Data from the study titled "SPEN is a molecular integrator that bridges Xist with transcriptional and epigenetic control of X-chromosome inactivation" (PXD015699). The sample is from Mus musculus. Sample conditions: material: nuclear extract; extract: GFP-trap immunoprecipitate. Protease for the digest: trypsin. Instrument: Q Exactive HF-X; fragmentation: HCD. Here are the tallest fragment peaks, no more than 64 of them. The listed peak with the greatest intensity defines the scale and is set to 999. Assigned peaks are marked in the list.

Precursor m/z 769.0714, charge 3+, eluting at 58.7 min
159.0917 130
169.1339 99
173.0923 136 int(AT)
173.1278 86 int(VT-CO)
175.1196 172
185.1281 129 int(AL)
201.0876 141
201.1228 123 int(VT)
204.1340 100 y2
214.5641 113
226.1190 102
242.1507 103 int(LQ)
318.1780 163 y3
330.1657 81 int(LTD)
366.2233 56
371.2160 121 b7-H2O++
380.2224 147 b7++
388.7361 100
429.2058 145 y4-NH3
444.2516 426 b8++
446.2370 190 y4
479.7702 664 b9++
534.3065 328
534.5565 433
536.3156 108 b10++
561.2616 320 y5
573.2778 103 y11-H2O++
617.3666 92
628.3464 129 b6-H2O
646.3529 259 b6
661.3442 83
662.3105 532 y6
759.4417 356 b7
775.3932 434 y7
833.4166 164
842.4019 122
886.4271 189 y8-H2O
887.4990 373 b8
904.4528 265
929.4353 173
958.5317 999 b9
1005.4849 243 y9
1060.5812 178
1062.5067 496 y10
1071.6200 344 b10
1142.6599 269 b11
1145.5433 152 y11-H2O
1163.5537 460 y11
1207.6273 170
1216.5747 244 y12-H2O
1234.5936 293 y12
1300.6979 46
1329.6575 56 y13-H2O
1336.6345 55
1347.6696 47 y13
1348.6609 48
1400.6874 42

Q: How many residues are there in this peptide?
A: 22 amino acid residues.

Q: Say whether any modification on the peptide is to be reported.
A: None.

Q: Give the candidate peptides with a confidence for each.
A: TRVTTSLQALATGTELTDQNGK, probability 99%

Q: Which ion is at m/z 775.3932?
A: Identity of m/z 775.3932: y7 - the last 7 residues (LTDQNGK), charge 1+.

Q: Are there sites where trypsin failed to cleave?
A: 1; cleavage was missed after R2.

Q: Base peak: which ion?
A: m/z 958.5317 is assigned as b9, that is, the first 9 residues (TRVTTSLQA), charge 1+.